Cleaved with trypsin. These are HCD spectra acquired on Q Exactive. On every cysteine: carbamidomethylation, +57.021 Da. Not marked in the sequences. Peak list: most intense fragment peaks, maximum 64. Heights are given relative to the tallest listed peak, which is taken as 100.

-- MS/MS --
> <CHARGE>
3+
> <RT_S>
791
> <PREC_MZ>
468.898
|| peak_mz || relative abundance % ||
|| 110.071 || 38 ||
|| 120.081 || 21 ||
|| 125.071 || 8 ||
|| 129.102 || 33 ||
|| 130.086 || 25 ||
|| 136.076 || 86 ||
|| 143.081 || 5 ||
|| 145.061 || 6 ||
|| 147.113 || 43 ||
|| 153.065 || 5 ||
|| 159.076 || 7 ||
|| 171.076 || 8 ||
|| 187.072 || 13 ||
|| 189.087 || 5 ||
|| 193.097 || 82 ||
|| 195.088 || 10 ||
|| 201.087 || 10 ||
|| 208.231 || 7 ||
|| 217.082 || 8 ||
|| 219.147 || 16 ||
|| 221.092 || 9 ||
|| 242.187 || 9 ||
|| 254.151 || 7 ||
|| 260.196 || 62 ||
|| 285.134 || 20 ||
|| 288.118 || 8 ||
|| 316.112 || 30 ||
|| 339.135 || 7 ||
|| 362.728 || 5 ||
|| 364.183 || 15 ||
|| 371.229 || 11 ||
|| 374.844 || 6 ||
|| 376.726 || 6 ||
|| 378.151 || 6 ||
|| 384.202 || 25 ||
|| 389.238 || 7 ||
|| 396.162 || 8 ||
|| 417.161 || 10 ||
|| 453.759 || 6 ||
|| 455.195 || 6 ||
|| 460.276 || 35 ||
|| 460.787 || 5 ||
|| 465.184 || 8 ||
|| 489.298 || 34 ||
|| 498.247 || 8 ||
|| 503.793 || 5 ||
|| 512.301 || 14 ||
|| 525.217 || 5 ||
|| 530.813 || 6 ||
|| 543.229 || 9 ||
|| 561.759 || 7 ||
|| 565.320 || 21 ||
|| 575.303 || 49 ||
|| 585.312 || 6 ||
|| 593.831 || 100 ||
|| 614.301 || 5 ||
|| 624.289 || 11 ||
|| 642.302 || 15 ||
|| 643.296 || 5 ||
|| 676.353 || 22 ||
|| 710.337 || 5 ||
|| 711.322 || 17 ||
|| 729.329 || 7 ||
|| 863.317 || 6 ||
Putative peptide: VFHGGSGSTDAEIK - 99%
Chemical formula: C60H93N17O22 | Theoretical neutral mass: 1403.6681 Da | Intensity explained: 46% | Bonds covered: 9 of 13 | Cleavage: one end was not made by the enzyme | Stretches of unproven order: V1-H3, S6-G7
Fragment assignments:
110.071  H immonium
120.081  F immonium
129.102  y1-H2O+
130.086  y1-NH3+
147.113  y1+
219.147  a2+
242.187  y2-H2O+
260.196  y2+
288.118  int. TDA
316.112  int. DAE
371.229  y3-H2O+
384.202  b3+
389.238  y3+
417.161  int. TDAE
460.276  y4+
498.247  b5+
575.303  y5+
614.301  a7+
624.289  b7-H2O+
642.302  b7+
676.353  y6+
711.322  b8-H2O+
729.329  b8+